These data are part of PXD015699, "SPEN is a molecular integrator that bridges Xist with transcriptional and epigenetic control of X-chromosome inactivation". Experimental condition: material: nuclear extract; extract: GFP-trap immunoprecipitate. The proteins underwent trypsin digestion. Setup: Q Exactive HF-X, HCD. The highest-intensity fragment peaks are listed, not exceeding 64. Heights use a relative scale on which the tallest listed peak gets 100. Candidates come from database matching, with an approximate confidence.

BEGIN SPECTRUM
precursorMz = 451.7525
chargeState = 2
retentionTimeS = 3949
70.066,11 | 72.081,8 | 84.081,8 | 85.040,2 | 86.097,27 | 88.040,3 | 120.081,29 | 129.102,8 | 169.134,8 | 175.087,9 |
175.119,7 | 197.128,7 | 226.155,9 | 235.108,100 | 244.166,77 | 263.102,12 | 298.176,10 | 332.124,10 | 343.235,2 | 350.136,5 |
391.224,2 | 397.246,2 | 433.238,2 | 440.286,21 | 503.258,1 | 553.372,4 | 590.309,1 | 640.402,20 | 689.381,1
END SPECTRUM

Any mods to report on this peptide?
No reportable modification.

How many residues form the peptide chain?
It has 8 residues.

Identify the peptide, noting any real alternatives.
DFSLPVPK
Assignment confidence: almost certain
Alternatives: none found

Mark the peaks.
244.166 y(2) +PK
343.235 y(3) +V
440.286 y(4) +P
553.372 y(5) +L
640.402 y(6) +S
263.102 b(2) +DF
350.136 b(3) +S
129.102 y(1)-H2O
226.155 y(2)-H2O
332.124 b(3)-H2O
88.040 a(1)
235.108 a(2)
169.134 internal PV-CO
197.128 internal PV
298.176 internal SLP
397.246 internal SLPV
70.066 P immonium
72.081 V immonium
84.081 K-NH3 immonium
86.097 L/I immonium
120.081 F immonium

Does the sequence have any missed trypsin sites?
There are none.

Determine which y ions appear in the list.
y2, y3, y4, y5 and y6.